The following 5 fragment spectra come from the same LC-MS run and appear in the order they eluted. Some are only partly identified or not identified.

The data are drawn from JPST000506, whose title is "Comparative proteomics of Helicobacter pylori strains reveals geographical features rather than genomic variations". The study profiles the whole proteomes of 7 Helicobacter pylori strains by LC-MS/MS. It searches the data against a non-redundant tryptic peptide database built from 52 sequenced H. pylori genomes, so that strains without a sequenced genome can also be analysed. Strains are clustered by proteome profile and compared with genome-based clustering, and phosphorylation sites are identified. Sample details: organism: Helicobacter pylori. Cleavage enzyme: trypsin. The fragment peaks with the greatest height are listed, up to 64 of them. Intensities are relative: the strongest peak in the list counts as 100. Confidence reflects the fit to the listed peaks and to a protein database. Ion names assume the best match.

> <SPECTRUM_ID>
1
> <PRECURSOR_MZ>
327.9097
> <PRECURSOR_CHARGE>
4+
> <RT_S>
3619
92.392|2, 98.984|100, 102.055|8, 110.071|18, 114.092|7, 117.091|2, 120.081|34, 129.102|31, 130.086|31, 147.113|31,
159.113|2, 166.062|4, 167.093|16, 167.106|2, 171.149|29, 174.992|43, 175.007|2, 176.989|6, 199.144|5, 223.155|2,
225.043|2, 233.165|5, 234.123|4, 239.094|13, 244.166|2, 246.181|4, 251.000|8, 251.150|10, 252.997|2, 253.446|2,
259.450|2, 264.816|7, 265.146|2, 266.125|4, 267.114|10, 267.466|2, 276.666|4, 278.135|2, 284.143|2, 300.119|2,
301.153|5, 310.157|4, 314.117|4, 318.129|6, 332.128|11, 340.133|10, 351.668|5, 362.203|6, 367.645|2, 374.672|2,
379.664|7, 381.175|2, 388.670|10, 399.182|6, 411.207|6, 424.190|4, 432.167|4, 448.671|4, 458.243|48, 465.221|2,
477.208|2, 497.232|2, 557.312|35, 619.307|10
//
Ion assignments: y(1) (147.113) | y(2) (246.181) | y(8)^2 (465.221) | y(10)^3 (399.182) | b(2) (251.150) | b(6)^2 (388.670) | b(6)^3 (259.450) | b(7)^2 (424.190) | y(1)-18 (129.102) | y(1)-17 (130.086) | b(6)-18^2 (379.664) | a(2) (223.155) | immonium E (102.055) | immonium H (110.071)
Likeliest peptide: LHESDH[Carbamidomethyl]AESVK
ID confidence: tentative, 55%
Competing matches: LHESD[Carbamidomethyl]HAESVK - doubtful, 15%; something else - doubtful, 30%
These differ only in where the modification sits.

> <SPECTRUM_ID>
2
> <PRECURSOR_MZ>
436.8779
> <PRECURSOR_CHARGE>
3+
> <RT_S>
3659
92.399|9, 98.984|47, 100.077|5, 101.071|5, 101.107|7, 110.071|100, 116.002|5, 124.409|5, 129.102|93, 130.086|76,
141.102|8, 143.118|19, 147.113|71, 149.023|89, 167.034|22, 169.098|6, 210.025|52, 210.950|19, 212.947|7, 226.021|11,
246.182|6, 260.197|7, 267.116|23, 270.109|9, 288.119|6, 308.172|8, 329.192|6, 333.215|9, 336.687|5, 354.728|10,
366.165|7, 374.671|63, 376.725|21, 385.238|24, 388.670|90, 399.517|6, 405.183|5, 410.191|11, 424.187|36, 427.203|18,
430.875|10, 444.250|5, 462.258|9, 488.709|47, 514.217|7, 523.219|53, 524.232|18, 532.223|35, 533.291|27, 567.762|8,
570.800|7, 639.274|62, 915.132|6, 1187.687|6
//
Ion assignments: y(1) (147.113) | y(2) (246.182) | y(3) (333.215) | y(4) (462.258) | y(5) (533.291) | b(2) (308.172) | b(5) (639.274) | b(6)^2 (388.670) | b(7)^2 (424.187) | b(8)^2 (488.709) | b(9)^2 (532.223) | y(1)-18 (129.102) | y(1)-17 (130.086) | y(4)-18 (444.250) | b(9)-18^2 (523.219) | a(1) (143.118) | p-18^3 (430.875) | internal-AES-18 (270.109) | internal-AES (288.119) | immonium K (101.107) | immonium H (110.071)
Likeliest peptide: [Carbamidomethyl]-LHESDHAESVK
ID confidence: leaning, 70%
Competing matches: something else - doubtful, 30%

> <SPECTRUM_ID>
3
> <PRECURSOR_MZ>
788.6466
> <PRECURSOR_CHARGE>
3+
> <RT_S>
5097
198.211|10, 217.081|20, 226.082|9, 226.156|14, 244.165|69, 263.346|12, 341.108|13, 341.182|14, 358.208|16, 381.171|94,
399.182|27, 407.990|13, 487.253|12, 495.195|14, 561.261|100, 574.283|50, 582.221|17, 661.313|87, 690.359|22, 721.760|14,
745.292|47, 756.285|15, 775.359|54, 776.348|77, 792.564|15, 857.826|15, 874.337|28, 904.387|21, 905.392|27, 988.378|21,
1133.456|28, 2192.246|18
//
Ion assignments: y(2) (244.165) | y(3) (358.208) | y(4) (487.253) | y(5) (574.283) | y(6) (661.313) | y(7) (775.359) | y(8) (904.387) | y(10) (1133.456) | b(2) (217.081) | b(5) (582.221) | b(6) (745.292) | b(7) (874.337) | b(8) (988.378) | y(2)-18 (226.156) | y(3)-17 (341.182) | b(12)-18^2 (721.760)
Likeliest peptide: TDNNHYENNEN[Deamidated]NENSSENPK
ID confidence: tentative, 40%
Competing matches: TDNNHYENNENN[Deamidated]ENSSENPK - doubtful, 30%; TDNNHYENNENNEN[Deamidated]SSENPK - doubtful, 20%; TDNNHYENN[Deamidated]ENNENSSENPK - doubtful, 5%
These differ only in where the modification sits.

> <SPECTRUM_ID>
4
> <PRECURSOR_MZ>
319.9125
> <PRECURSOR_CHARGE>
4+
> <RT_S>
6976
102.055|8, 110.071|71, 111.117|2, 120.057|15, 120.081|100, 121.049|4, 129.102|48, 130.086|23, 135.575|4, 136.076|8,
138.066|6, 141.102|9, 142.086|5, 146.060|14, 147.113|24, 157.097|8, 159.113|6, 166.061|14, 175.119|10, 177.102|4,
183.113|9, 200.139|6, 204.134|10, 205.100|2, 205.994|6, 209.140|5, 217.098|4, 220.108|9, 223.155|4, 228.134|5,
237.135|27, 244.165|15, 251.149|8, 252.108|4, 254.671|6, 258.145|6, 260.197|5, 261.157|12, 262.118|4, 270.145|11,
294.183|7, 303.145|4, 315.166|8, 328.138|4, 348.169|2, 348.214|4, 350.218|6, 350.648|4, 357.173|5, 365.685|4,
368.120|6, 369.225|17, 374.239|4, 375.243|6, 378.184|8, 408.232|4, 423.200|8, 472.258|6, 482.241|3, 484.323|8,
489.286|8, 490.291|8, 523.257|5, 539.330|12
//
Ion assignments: y(1) (147.113) | y(5)^2 (350.648) | b(2) (237.135) | b(3) (350.218) | y(1)-18 (129.102) | y(1)-17 (130.086) | y(2)-18 (258.145) | a(2) (209.140) | internal-LH[Carbamidomethyl]D (423.200) | immonium E (102.055) | immonium H (110.071)
Likeliest peptide: VHLNLH[Carbamidomethyl]DDEK
ID confidence: doubtful, 20%
Competing matches: VHLNLHDDE[Carbamidomethyl]K - doubtful, 5%; VHLNLHD[Carbamidomethyl]DEK - doubtful, 5%; VHLNLHDD[Carbamidomethyl]EK - doubtful, 5%; something else - leaning, 65%
These differ only in where the modification sits.

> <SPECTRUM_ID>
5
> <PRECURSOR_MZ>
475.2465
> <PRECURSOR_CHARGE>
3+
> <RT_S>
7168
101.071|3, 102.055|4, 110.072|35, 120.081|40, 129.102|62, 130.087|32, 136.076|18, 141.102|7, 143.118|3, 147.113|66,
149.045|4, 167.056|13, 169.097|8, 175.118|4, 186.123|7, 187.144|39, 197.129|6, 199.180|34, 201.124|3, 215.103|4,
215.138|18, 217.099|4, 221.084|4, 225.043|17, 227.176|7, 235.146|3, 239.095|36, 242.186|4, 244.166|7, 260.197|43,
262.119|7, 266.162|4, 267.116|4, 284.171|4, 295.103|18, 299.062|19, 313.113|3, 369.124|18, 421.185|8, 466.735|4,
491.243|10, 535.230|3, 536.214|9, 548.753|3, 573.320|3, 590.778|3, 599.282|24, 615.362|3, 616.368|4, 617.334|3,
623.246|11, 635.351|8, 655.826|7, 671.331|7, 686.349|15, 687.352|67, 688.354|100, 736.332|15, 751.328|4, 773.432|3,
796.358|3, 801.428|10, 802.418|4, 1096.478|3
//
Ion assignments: y(1) (147.113) | y(2) (284.171) | y(6) (796.358) | y(7)^2 (491.243) | y(8)^2 (548.753) | y(9)^2 (599.282) | y(10)^2 (655.826) | b(2) (227.176) | y(1)-18 (129.102) | y(1)-17 (130.087) | y(2)-18 (266.162) | y(9)-17^2 (590.778) | a(2) (199.180) | immonium E (102.055) | immonium H (110.072) | immonium Y (136.076)
Likeliest peptide: IITDK[Carbamidomethyl]GEYYHK
ID confidence: tentative, 40%
Competing matches: IITDKGE[Carbamidomethyl]YYHK - doubtful, 30%; something else - doubtful, 30%
These differ only in where the modification sits.